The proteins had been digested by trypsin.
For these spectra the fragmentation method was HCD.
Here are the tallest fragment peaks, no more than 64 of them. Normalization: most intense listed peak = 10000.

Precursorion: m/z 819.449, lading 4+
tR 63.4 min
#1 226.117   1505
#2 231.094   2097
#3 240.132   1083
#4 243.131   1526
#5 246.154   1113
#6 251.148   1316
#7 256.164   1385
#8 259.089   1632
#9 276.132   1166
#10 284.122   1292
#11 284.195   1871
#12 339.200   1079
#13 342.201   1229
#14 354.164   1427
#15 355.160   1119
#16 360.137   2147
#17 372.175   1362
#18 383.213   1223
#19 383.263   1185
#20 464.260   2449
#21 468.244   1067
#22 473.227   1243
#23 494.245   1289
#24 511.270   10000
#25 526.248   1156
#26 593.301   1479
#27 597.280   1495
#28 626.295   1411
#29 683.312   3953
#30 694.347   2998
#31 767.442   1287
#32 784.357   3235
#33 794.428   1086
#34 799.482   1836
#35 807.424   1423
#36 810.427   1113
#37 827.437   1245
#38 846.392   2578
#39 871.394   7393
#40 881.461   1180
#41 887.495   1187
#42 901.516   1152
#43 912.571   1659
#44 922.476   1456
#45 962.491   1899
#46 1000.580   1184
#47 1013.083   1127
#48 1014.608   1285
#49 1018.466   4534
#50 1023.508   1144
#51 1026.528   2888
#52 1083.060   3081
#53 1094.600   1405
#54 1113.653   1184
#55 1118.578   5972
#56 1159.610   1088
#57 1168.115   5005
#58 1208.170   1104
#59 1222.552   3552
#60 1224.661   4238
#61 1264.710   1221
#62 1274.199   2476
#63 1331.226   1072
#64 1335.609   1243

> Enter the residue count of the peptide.
The peptide is 30 residues long.

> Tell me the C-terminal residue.
That is arginine (R).

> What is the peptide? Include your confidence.
#1 LAATEEIVIVAIQYRLGVLGFFSTGDQHAR	90%

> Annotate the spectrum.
{"TE internal": 231.094, "EI internal": 243.131, "y2": 246.154, "b3": 256.164, "EE internal": 259.089, "IVA internal": 284.195, "b4-H2O": 339.200, "EIV internal": 342.201, "EEI-H2O internal": 354.164, "TEE internal": 360.137, "EEI internal": 372.175, "y3": 383.213, "VIVA internal": 383.263, "b5-H2O": 468.244, "y4-NH3": 494.245, "y4": 511.270, "b6-H2O": 597.280, "y5": 626.295, "y6": 683.312, "y7": 784.357, "b8": 827.437, "y8": 871.394, "y24+++": 887.495, "y17++": 962.491, "y9": 1018.466, "y18++": 1026.528, "y19++": 1083.060, "y20++": 1118.578, "y21-NH3++": 1159.610, "y21++": 1168.115, "y11": 1222.552, "y22++": 1224.661, "y23++": 1274.199}